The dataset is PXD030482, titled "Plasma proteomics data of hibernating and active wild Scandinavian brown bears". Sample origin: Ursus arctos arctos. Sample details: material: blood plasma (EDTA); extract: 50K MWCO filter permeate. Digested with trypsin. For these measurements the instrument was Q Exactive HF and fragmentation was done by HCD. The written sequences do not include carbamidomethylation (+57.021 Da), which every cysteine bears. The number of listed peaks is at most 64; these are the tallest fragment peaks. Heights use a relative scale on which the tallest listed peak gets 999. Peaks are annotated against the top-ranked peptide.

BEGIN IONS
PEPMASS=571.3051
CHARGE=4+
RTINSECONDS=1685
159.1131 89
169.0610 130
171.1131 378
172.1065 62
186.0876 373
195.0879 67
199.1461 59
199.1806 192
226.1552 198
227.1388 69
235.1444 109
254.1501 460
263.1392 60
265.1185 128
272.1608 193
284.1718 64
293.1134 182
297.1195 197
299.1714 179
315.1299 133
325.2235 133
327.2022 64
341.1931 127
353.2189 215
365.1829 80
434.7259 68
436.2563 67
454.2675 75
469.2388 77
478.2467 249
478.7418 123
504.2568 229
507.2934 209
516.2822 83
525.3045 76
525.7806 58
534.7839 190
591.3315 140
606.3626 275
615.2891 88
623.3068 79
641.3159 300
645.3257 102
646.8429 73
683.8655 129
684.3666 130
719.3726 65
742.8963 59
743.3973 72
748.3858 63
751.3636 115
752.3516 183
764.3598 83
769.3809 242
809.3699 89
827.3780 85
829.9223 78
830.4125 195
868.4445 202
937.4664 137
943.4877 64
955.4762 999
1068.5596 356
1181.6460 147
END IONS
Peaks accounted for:
955.4762: y8
254.1501: b3-H2O
171.1131: b2
186.0876: internal GQ
1068.5596: y9
641.3159: y5
606.3626: b7-H2O
478.2467: y8++
769.3809: y6
504.2568: y4
353.2189: internal PGVV
507.2934: b6-H2O
868.4445: y7
297.1195: internal EGQ-H2O
272.1608: b3
534.7839: y9++
752.3516: y6-NH3
293.1134: internal YE
299.1714: internal GQL
1181.6460: y10
591.3315: y10++
937.4664: y8-H2O
315.1299: internal EGQ
684.3666: y12++ isotope
683.8655: y12++
265.1185: internal YE-CO
341.1931: y3
235.1444: internal VY-CO
645.3257: internal PGVVYE
516.2822: internal PGVVY
829.9223: y14++
469.2388: y8-H2O++
525.3045: b6
646.8429: y11-NH3++
434.7259: y7++
195.0879: internal GH
284.1718: y2
748.3858: y13++
263.1392: internal VY
199.1461: internal VV
525.7806: y9-H2O++
Possible sequences: {"GLTPGVVYEGQLISVQHYGHK": "99%"}
Modifications: none
Calculated mass: 2281.1855 Da
Explained intensity: 77%
Bond coverage: 15 of 20
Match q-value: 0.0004
Observed mass: 2281.191 Da
Order not shown by the fragments: G1-L2, P4-V6, G10-Q11, H20-K21